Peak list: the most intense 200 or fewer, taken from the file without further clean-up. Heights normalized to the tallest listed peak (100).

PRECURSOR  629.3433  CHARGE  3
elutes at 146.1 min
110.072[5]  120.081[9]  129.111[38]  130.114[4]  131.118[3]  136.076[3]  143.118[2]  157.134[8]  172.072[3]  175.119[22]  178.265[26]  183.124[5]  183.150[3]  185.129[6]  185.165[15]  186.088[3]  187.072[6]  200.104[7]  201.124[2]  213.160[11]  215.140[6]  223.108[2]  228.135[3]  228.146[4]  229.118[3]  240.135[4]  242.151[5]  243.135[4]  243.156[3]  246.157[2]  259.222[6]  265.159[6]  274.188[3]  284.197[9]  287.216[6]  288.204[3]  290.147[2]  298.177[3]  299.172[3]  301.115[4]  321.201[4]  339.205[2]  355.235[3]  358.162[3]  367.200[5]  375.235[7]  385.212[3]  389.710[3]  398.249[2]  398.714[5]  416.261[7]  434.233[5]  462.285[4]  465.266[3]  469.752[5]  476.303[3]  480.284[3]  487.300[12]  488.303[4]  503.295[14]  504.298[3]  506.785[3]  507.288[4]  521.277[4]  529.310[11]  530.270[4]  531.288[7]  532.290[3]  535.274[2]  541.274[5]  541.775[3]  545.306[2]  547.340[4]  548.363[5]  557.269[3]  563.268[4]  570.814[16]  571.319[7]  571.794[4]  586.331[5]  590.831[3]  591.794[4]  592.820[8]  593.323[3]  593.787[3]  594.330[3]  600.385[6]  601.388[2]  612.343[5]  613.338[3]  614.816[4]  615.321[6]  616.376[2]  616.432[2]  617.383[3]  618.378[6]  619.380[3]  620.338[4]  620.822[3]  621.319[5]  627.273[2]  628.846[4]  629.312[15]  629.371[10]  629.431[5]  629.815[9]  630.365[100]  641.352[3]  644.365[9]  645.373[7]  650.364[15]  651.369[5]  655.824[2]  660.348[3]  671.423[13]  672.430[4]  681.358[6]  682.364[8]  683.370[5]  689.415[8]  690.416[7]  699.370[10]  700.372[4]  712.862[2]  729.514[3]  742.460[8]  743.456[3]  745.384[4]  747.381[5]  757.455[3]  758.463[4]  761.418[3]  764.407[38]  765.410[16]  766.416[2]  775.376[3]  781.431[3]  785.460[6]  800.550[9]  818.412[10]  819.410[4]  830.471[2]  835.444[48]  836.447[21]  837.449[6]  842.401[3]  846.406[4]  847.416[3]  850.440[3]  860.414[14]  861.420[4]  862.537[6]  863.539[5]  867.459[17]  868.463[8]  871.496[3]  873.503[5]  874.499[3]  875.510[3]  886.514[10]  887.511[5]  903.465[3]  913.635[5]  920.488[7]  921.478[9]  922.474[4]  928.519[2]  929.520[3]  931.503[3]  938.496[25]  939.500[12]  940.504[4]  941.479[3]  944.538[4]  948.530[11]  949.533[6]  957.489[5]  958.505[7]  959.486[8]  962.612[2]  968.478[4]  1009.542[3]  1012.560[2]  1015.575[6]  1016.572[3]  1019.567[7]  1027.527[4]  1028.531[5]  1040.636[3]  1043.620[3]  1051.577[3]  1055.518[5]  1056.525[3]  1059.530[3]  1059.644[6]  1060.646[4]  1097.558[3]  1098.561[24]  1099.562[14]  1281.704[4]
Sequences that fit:
* SPLSLNSPAAIANFQTVR (prob. 99%)
Formula: C83H136N24O26
Calculated mass: 1885.0058 Da
Precursor error: +1.2 ppm
Intensity explained: 30%
Cleavages seen: 13 of 17
From protein: Pseudouridine-5'-phosphate glycosidase (psuG, Q2K7T1)
Taxon: Rhizobium etli
Measured neutral mass: 1885.008 Da
Stretches of unproven order: S1-L3, L5-N6, P8-A9
What each peak is:
835.44  y7
764.41  y6
938.50  b10
175.12  y1
836.45  y7 13C
867.46  b9
765.41  y6 13C
650.36  y5
503.30  y4
939.50  b10 13C
948.53  y8
699.37  b7
818.41  y7-NH3
921.48  b10-NH3
120.08  immonium F
868.46  b9 13C
1019.57  y9
920.49  b10-H2O
375.24  y3
681.36  b7-H2O
949.53  y8 13C
837.45  y7 13C2
612.34  b6
367.20  b4-H2O
747.38  y6-NH3
651.37  y5 13C
922.47  b10-NH3 13C
819.41  y7-NH3 13C
940.50  b10 13C2
240.14  internal PAA
700.37  b7 13C
385.21  b4
1051.58  b11
850.44  b9-NH3
504.30  y4 13C
298.18  b3
931.50  y8-NH3
299.17  internal IAN
274.19  y2
480.28  b5-H2O
766.42  y6 13C2

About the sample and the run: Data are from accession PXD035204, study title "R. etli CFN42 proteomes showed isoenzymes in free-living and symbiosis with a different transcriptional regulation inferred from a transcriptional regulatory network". The sample material stems from Rhizobium etli CFN 42. The proteins were cleaved with trypsin. Note that the data were acquired on LTQ with HCD fragmentation.